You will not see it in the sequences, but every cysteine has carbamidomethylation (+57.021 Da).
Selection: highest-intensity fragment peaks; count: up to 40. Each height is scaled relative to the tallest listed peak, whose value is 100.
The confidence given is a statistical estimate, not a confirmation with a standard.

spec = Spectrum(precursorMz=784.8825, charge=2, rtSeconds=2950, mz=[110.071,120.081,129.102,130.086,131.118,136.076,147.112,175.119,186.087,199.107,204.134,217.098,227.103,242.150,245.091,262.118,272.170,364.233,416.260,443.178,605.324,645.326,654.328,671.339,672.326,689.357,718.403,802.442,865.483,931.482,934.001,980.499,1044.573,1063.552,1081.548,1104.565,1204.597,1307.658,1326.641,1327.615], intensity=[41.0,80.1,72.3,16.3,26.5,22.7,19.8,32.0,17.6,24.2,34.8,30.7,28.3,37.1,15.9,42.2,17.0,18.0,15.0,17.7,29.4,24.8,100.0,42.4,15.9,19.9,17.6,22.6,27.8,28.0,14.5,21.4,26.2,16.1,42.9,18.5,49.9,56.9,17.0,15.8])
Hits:
  FNPETDFLTGKDGK (confidence 99%)
Monoisotopic mass: 1567.7518 Da
Precursor mass error: -0.9 ppm
Explained intensity: 57%
Protein's organism: Mus musculus
Precursor neutral mass: 1567.750 Da
Identified fragments: F immonium = 120.081 | y1-H2O = 129.102 | y1-NH3 = 130.086 | y1 = 147.112 | internal PE-CO = 199.107 | y2 = 204.134 | internal PE = 227.103 | b2-NH3 = 245.091 | b2 = 262.118 | internal PETD = 443.178 | y6 = 605.324 | y12-H2O^2 = 645.326 | y12^2 = 654.328 | y7 = 718.403 | y8 = 865.483 | y9 = 980.499 | y10-H2O = 1063.552 | y10 = 1081.548 | y12 = 1307.658

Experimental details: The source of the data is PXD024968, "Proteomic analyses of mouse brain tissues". The material is from Mus musculus. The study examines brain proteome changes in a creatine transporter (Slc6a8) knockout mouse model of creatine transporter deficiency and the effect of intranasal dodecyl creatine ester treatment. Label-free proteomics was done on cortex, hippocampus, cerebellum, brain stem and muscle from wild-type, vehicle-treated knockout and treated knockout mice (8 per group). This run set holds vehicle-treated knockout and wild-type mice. Digestion of the proteins employed trypsin. Which instrument and fragmentation? Q Exactive HF and HCD.